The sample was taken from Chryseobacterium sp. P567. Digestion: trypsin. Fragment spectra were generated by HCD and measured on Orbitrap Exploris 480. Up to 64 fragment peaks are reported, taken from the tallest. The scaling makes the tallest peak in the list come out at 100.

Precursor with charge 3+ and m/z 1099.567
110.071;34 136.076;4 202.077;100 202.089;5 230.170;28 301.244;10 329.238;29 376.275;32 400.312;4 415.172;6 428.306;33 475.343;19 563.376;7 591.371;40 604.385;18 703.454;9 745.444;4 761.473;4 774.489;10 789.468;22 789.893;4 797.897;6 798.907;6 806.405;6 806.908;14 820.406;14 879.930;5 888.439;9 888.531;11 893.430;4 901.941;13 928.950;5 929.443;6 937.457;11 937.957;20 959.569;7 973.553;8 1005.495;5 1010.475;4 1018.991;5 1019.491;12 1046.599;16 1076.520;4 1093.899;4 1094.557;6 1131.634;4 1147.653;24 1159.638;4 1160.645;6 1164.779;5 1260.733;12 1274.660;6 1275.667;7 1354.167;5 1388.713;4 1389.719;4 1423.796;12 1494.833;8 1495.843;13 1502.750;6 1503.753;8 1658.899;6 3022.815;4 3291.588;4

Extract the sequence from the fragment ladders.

At charge 3+, a precursor m/z of 1099.567 gives a neutral mass of 3295.679 Da.

y fragments, read from the C-terminus, starting with one water and one proton (19.018):
y1 376.275: +357.257 = K(+229.16)
y2 475.343: +99.068 = V
y3 604.385: +129.042 = E
y4 703.454: +99.069 = V
y5 774.489: +71.035 = A
y6 888.531: +114.042 = N
y7 959.569: +71.038 = A
y8 1046.599: +87.030 = S
y9 1147.653: +101.054 = T
y10 1260.733: +113.080 = L/I
y11 1423.796: +163.063 = Y
y12 1494.833: +71.037 = A
Beyond the last y ion, up to the whole peptide (MH+): 1801.85 = a stretch of undetermined residues

b fragments, read from the N-terminus, starting with one proton (1.007):
b1 329.238: +328.231 = V with the terminal +229.16
b2 428.306: +99.068 = V
b3 591.371: +163.065 = Y
b5 789.468: +198.097 = maybe P + T; order not shown
b7 973.553: +184.085 = maybe P + S; order not shown
b8 1159.638: +186.085 = W
b9 1274.660: +115.022 = perhaps D
b10 1388.713: +114.053 = N
b11 1502.750: +114.037 = N

Across the two ladders, b 1502.750 to the complement of y 1494.833: 300.11 = maybe H + Y, or N + W; order not shown

What the steps support is (tmt)-VVY[gap 198.097][gap 184.085]W[gap 115.022]NN[gap 300.11]AYLTSANAVEVK(tmt); they leave the rest open. Read L as L or I.

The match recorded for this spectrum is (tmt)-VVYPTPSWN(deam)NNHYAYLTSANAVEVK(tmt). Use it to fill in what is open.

198.097 Da is PT, whose residues add up to 198.100.
184.085 Da is PS, whose residues add up to 184.085.
115.022 Da is N(deam), whose residues add up to 115.027.
300.11 Da is HY, whose residues add up to 300.122.
The peptide's calculated mass is 3295.692 Da.

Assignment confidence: 0.95
Annotation: 376.275 = y1; 475.343 = y2; 604.385 = y3; 703.454 = y4; 774.489 = y5; 888.531 = y6; 959.569 = y7; 1046.599 = y8; 1147.653 = y9; 1260.733 = y10; 1423.796 = y11; 1494.833 = y12; 329.238 = b1; 428.306 = b2; 591.371 = b3; 789.468 = b5; 973.553 = b7; 1159.638 = b8; 1274.660 = b9; 1388.713 = b10; 1502.750 = b11; 820.406 = b12²⁺; 901.941 = b13²⁺; 937.457 = b14²⁺; 1018.991 = b15²⁺; 893.430 = b13-NH3²⁺; 928.950 = b14-NH3²⁺; 1010.475 = b15-NH3²⁺; 301.244 = a1; 400.312 = a2; 563.376 = a3; 761.473 = a5; 1131.634 = a8; 1093.899 = prec-NH3³⁺; 415.172 = NHY internal; 110.071 = immonium H; 136.076 = immonium Y; 230.170 = tag ion; 937.957 = b14²⁺ isotope; 1019.491 = b15²⁺ isotope; 1275.667 = b9 isotope; 1389.719 = b10 isotope; 1495.843 = y12 isotope; 1503.753 = b11 isotope